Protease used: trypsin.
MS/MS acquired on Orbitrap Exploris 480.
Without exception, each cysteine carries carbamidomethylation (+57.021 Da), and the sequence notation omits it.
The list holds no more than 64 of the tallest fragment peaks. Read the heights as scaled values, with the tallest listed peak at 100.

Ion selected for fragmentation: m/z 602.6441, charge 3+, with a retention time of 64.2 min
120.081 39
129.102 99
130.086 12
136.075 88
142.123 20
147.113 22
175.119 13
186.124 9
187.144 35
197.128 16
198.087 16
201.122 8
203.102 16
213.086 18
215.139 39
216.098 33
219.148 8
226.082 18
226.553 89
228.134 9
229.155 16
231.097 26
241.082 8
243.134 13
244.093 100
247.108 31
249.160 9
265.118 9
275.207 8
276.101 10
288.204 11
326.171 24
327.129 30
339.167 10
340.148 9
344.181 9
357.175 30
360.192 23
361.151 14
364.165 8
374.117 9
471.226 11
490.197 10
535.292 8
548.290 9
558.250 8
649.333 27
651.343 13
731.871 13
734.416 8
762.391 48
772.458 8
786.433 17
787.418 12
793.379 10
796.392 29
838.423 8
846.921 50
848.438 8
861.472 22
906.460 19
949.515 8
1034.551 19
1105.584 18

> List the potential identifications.
ITEEDLAKIEEEMKK
Confidence: 99%

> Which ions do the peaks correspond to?
129.102 is y_1-H2O, 130.086 is y_1-NH3, 147.113 is y_1, 187.144 is a_2, 197.128 is b_2-H2O, 215.139 is b_2, 275.207 is y_2, 326.171 is b_3-H2O, 344.181 is b_3, 374.117 is int EED, 535.292 is y_4, 731.871 is y_12(2+), 793.379 is y_6, 796.392 is y_13(2+), 846.921 is y_14(2+), 906.460 is y_7, 1034.551 is y_8, 1105.584 is y_9

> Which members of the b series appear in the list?
b2 and b3.

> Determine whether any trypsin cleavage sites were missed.
The count is 2, after K8 and K14.